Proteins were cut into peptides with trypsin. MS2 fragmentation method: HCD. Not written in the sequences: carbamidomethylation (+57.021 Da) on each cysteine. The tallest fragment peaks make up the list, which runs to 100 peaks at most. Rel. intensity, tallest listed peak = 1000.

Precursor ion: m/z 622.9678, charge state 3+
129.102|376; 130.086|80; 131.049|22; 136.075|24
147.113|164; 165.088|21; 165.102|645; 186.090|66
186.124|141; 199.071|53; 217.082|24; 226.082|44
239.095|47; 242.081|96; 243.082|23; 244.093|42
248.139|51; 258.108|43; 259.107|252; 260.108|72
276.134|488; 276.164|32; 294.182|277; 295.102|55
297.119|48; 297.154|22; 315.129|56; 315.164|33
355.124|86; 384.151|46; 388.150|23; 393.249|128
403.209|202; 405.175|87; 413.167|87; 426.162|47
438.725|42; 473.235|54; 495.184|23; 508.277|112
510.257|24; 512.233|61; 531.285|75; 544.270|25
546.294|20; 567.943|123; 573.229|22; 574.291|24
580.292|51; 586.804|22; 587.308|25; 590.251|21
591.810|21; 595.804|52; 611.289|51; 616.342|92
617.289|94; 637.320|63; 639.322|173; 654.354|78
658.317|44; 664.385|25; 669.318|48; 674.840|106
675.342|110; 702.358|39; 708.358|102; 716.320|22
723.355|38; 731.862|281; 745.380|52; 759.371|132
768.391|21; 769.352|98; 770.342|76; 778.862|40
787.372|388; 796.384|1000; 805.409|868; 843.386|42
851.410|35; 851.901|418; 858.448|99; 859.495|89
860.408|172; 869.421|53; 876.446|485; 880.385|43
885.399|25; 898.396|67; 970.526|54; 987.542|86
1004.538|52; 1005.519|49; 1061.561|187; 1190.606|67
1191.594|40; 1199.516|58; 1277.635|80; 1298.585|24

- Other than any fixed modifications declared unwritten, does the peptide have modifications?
  No.

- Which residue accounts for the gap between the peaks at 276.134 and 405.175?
  A residue mass of 129.043, that of glutamate (E), matches the observed gap of 129.041.

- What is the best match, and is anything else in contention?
  FQENASEGKAPAEDVFK, 99%

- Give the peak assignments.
  - y1-H2O+, 129.102
- y1-NH3+, 130.086
- y1+, 147.113
- internal GK, 186.124
- internal SE-H2O, 199.071
- internal SE, 217.082
- internal EN-H2O, 226.082
- internal EN, 244.093
- a2+, 248.139
- internal QE, 258.108
- b2-NH3+, 259.107
- b2+, 276.134
- y2+, 294.182
- internal ENA-H2O, 297.119
- internal EGK-H2O, 297.154
- internal ENA, 315.129
- internal EGK, 315.164
- b3-NH3+, 388.150
- y3+, 393.249
- y7++, 403.209
- b3+, 405.175
- internal PAED, 413.167
- y8++, 438.725
- y4+, 508.277
- internal PAEDV, 512.233
- y10++, 531.285
- b5-NH3+, 573.229
- y11-H2O++, 586.804
- y11-H2O++ iso1, 587.308
- b5+, 590.251
- y11++, 595.804
- prec-NH3+++, 617.289
- y5+, 637.320
- y12++, 639.322
- y13++, 674.840
- y13++ iso1, 675.342
- y6+, 708.358
- y14-NH3++, 723.355
- y14++, 731.862
- y15++, 796.384
- y7+, 805.409
- y16-H2O++, 851.410
- y16++, 860.408
- y8+, 876.446
- y9+, 1004.538
- y10+, 1061.561
- y11+, 1190.606
- y12+, 1277.635

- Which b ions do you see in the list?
  b2, b3 and b5.

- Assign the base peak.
  m/z 796.384 is y15++: the last 15 residues (ENASEGKAPAEDVFK), charge 2+.

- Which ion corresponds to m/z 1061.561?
  m/z 1061.561 is identified as y10+, representing the last 10 residues (GKAPAEDVFK), charge 1+.